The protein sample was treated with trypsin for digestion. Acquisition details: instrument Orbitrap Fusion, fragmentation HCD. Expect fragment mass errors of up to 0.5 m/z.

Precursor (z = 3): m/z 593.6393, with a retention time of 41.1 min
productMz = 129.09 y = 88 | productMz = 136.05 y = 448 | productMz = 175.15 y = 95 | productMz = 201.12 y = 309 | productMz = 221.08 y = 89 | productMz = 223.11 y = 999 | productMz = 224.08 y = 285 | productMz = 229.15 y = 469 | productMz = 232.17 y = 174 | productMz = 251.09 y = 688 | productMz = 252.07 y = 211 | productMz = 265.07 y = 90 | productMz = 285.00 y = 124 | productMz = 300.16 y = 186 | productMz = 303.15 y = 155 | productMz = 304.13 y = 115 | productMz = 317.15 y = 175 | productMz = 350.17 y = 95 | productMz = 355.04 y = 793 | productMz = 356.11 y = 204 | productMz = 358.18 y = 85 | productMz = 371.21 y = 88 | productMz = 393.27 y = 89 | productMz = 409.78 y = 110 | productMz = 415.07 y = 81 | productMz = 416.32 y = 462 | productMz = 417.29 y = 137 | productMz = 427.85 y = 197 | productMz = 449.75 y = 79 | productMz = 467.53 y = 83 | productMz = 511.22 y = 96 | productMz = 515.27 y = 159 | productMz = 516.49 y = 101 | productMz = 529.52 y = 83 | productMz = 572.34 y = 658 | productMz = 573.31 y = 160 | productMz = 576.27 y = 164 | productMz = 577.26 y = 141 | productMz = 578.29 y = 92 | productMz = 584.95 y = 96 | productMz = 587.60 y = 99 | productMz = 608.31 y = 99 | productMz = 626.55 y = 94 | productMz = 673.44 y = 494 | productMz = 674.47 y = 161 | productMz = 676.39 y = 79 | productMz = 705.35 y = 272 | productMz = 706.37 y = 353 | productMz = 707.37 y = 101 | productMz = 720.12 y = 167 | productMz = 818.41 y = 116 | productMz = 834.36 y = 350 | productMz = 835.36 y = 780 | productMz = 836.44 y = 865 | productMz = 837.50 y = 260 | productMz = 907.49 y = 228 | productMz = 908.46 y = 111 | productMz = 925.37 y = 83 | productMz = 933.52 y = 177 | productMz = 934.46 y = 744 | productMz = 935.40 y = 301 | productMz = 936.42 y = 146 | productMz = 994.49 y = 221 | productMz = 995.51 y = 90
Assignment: VEAAGTQQSAYTGVVAAR
Probability: 99%
PTMs: none
Matched intensity: 43%
Cleavages seen: 13 of 17
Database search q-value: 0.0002
Precursor neutral mass: 1777.896 Da
Fragment matches: y8 = 836.44, y6 = 572.34, y7 = 673.44, b2 = 229.15, y4 = 416.32, immonium Y = 136.05, a2 = 201.12, y14^2+ = 705.35, y8 isotope = 837.50, y9 = 907.49, y10 = 994.49, b9-H2O^2+ = 427.85, b3 = 300.16, y3 = 317.15, y7 isotope = 674.47, y6 isotope = 573.31, y5 = 515.27, y4 isotope = 417.29, y8-H2O = 818.41, y9 isotope = 908.46, p-H2O^3+ = 587.60, b6-H2O = 511.22, y1 = 175.15, y10 isotope = 995.51, b4 = 371.21, y13^2+ = 676.39